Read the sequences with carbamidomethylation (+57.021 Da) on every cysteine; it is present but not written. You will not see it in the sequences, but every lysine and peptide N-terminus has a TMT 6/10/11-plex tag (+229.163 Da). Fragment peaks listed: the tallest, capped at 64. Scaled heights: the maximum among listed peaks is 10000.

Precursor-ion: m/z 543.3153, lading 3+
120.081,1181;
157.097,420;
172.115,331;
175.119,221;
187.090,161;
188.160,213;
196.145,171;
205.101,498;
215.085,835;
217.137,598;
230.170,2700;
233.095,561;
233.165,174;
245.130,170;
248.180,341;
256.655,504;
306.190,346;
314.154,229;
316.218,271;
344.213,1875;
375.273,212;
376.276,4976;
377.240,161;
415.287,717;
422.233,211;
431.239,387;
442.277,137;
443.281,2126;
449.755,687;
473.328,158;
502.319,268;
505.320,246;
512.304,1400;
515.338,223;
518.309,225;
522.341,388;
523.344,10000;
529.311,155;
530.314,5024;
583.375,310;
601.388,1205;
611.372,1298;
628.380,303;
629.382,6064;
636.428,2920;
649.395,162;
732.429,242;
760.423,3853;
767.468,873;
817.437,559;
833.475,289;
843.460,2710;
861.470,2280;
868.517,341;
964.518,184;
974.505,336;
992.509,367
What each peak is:
376.28 y1
523.34 y2
636.43 y3
767.47 y4
868.52 y5
344.21 b1
443.28 b2
530.31 b3
629.38 b4
760.42 b5
861.47 b6
992.51 b7
512.30 b3-H2O
611.37 b4-H2O
843.46 b6-H2O
974.51 b7-H2O
316.22 a1
415.29 a2
502.32 a3
601.39 a4
732.43 a5
833.48 a6
964.52 a7
205.10 MT-CO internal
215.09 MT-H2O internal
217.14 MI-CO internal
233.10 MT internal
245.13 MI internal
120.08 imm(F)
230.17 whole tag
Rank 1: NVSVMTMIFK
Posterior probability: 99%
Also possible: none
Modifications: only the fixed ones
Theoretical neutral mass: 1626.9243 Da
Precursor error: -0.1 ppm
Intensity explained: 88%
Backbone bonds with an ion: 9 of 9
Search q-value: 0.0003
Protein: Translation initiation factor eIF2B subunit epsilon (EIF2B5, Q13144)
Location: 177-186
Residues whose order the peaks leave open: none

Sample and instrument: Source organism: Homo sapiens. Sample conditions: material: lung tissue; clinical group: never-smoker lung adenocarcinoma without EGFR or ALK alteration; extract: tryptic peptides, high-pH reversed-phase fraction, global proteome; fraction: 6. Digested with trypsin. The instrument in this experiment was Q Exactive; ions were fragmented by HCD.